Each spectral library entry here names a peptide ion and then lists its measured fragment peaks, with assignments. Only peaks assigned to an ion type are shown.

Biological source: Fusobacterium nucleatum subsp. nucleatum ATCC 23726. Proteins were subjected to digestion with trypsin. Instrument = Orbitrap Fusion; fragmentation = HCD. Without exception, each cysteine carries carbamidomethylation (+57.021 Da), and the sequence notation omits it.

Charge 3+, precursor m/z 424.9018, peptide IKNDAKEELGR
175.12; 887 (y1)
232.14; 425 (y2)
345.23; 352 (y3)
474.27; 417 (y4)
516.26; 290 (y9^2)
603.31; 1000 (y5)
731.41; 323 (y6)
802.44; 312 (y7)
917.47; 210 (y8)
1031.51; 181 (y9)
Conf.: high